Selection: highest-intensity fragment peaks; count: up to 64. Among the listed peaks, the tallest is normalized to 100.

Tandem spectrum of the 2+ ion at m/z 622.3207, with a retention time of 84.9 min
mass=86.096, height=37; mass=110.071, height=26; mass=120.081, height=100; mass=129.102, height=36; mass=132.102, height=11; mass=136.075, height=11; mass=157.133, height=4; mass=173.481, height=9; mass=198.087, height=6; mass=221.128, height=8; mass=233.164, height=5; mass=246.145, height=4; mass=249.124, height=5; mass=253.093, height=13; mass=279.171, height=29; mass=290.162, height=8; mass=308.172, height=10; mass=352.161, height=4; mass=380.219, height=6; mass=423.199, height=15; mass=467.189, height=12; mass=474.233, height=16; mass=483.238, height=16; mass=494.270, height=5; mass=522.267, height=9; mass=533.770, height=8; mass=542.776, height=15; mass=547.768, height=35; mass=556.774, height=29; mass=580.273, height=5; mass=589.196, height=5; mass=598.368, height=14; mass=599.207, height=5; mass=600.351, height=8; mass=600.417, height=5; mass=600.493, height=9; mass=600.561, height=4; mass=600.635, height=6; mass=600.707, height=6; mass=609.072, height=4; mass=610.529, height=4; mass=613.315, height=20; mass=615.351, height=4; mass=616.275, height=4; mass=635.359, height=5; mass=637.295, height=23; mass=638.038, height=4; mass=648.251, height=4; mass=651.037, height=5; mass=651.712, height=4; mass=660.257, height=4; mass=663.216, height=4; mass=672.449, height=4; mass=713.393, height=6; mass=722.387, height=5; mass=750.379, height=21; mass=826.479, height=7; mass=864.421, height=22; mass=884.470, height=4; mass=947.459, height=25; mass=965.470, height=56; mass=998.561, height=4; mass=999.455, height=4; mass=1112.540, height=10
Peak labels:
- y(1), 132.102
- y(2), 279.171
- y(3), 380.219
- b(3), 308.172
- b(4), 423.199
- b(5), 522.267
- b(6), 637.295
- b(7), 750.379
- b(8), 864.421
- b(9), 965.470
- b(9)++, 483.238
- b(10), 1112.540
- b(10)++, 556.774
- b(3)-H2O, 290.162
- b(9)-H2O, 947.459
- b(9)-H2O++, 474.233
- b(10)-H2O++, 547.768
- a(5), 494.270
- a(7), 722.387
- parent-H2O++, 613.315
- int(TF-CO), 221.128
- int(TF), 249.124
- int(HD), 253.093
- int(HDV), 352.161
- int(HDVD), 467.189
- imm(L/I), 86.096
- imm(H), 110.071
- imm(F), 120.081
Candidates:
1) GLHDVDLNTFI, 99%
Formula: C56H86N14O18
Monoisotopic mass: 1242.6245 Da
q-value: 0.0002
Protein: HUWE1-associated protein modifying stress responses 1 (HAPSTR1, Q14CZ0)
Protein positions: 228-238
Protein's organism: Homo sapiens
Observed mass: 1242.627 Da

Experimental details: Sample organism: Homo sapiens. Recorded for this sample: run type: fraction series; strain: SK-N-MC expressing HLA-A*02:01; material: cells; health: Ewing sarcoma; treatment: interferon gamma; dose: 100 IU/mL; time: 24 h; extract: HLA class I peptides (bb7.2 immunoprecipitation); fraction: 9. Proteolytic digestion was not part of the sample preparation. The peptide ions were fragmented by HCD; the mass spectrometer was Orbitrap Fusion.